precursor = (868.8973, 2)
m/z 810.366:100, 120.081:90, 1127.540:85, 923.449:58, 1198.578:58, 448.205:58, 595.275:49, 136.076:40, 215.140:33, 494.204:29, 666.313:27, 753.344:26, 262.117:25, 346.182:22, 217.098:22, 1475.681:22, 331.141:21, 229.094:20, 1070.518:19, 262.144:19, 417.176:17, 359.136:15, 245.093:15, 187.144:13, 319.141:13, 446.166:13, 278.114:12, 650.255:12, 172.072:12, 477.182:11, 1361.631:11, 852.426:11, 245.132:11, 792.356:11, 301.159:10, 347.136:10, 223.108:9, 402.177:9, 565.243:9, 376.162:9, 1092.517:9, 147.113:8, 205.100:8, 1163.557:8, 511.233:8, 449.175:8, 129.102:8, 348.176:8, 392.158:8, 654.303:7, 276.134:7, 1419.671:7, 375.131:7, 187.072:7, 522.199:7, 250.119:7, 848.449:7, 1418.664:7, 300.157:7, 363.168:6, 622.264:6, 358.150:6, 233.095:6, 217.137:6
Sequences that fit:
1) FNGGYAGFIGSAFGEDK, 99%
PTMs: none; Calculated mass: 1735.7842 Da; Mass error: -2.4 ppm; Source protein: Kynurenine formamidase (FUG_LOCUS122243, A0A2H3HJ53); Measured neutral mass: 1735.780 Da; Order not shown by the fragments: F1-N2, G14-E15
Peaks accounted for:
m/z 810.366:100 (y8), 120.081:90 (F immonium), 1127.540:85 (y11), 923.449:58 (y9), 1198.578:58 (y12), 448.205:58 (y4), 595.275:49 (y5), 136.076:40 (Y immonium), 215.140:33 (?), 494.204:29 (?), 666.313:27 (y6), 753.344:26 (y7), 262.117:25 (b2), 346.182:22 (?), 217.098:22 (?), 1475.681:22 (?), 331.141:21 (?), 229.094:20 (internal-NGG), 1070.518:19 (y10), 262.144:19 (y2), 417.176:17 (?), 359.136:15 (b4-17), 245.093:15 (b2-17), 187.144:13 (?), 319.141:13 (b3), 446.166:13 (?), 278.114:12 (internal-GGY), 650.255:12 (b7-17), 172.072:12 (internal-NG), 477.182:11 (?), 1361.631:11 (y13), 852.426:11 (?), 245.132:11 (?), 792.356:11 (y8-18), 301.159:10 (?), 347.136:10 (?), 223.108:9 (?), 402.177:9 (?), 565.243:9 (?), 376.162:9 (b4), 1092.517:9 (?), 147.113:8 (y1), 205.100:8 (internal-GF), 1163.557:8 (?), 511.233:8 (?), 449.175:8 (?), 129.102:8 (y1-18), 348.176:8 (?), 392.158:8 (internal-NGGY), 654.303:7 (?), 276.134:7 (internal-AGF), 1419.671:7 (y14 iso1), 375.131:7 (?), 187.072:7 (internal-GE), 522.199:7 (b5-17), 250.119:7 (?), 848.449:7 (?), 1418.664:7 (y14), 300.157:7 (?), 363.168:6 (internal-GSAF), 622.264:6 (?), 358.150:6 (b4-18), 233.095:6 (?), 217.137:6 (?)

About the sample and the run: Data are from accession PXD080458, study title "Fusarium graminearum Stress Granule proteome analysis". The sample derives from Fusarium graminearum. The sample: extract: stress granule-enriched fraction. The digest was prepared with trypsin. MS instrument: Q Exactive.